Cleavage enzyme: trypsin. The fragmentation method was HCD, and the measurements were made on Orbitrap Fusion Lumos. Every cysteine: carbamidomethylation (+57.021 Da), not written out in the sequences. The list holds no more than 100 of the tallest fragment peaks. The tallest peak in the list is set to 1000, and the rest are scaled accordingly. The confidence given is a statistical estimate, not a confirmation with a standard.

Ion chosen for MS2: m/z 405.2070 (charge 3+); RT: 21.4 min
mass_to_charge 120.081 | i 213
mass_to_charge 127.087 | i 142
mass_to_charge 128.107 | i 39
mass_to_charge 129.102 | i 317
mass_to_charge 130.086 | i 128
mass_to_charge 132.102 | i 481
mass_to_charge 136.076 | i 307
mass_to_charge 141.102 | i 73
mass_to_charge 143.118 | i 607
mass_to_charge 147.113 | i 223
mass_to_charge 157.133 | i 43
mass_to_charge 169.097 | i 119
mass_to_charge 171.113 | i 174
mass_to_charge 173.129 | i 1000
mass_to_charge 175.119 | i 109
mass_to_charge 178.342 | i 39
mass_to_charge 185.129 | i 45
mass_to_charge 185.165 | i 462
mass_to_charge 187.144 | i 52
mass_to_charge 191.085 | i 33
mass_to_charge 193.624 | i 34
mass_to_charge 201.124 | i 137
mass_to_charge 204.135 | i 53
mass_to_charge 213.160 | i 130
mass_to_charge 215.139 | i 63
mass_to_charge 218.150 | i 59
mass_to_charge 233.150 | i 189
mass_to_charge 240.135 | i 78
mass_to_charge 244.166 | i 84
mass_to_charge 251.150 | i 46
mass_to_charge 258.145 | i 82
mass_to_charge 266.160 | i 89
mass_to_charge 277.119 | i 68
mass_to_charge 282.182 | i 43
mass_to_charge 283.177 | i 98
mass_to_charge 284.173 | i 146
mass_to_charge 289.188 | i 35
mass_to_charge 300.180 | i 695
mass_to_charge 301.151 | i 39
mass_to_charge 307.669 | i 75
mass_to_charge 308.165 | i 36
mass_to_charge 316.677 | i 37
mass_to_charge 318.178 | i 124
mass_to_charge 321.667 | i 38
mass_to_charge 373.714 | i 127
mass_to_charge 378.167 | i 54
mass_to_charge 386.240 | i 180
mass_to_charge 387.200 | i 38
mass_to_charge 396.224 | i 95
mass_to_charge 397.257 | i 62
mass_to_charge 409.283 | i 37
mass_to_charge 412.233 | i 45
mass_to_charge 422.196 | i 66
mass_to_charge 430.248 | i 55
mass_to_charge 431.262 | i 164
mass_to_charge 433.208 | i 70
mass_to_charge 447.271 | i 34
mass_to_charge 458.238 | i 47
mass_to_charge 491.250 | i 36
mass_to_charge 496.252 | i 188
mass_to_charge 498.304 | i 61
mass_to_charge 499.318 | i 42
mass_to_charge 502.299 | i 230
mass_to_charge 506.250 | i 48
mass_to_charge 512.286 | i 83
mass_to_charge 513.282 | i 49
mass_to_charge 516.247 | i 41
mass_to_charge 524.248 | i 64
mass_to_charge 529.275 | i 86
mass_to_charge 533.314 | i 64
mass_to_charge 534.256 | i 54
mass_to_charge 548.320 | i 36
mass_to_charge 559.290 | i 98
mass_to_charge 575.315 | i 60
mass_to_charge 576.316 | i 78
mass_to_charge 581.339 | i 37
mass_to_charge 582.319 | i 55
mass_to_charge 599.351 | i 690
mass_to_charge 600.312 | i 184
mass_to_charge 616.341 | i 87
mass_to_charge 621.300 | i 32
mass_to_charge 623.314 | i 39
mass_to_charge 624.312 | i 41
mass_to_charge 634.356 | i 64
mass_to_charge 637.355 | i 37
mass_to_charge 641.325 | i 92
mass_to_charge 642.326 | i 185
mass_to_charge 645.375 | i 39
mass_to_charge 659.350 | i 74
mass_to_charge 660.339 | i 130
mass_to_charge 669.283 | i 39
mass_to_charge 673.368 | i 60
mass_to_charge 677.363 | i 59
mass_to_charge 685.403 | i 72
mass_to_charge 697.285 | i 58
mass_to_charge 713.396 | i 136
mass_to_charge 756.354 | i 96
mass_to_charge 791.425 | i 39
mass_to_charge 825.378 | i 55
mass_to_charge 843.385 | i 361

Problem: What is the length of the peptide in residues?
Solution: 11 residues.

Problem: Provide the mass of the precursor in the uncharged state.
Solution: 1212.599 Da; that is (m/z − 1.00728) times 3.

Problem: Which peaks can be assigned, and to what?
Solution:
173.129 a2
843.385 y7
129.102 y1-H2O
147.113 y1
284.173 y2
201.124 b2
130.086 y1-NH3
756.354 y6
641.325 y5
266.160 y2-H2O
512.286 y4
258.145 b3
240.135 b3-H2O
422.196 y7++
397.257 y3
825.378 y7-H2O
534.256 b10++
623.314 y5-H2O

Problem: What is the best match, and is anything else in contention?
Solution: SLGLSDEDLHK
ID confidence: firm

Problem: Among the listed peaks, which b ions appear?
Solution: b2, b3 and b10.

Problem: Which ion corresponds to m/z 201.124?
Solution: The ion observed at m/z 201.124 is b2. It represents the first 2 residues (SL), charge 1+.

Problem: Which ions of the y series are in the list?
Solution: y1, y2, y3, y4, y5, y6 and y7.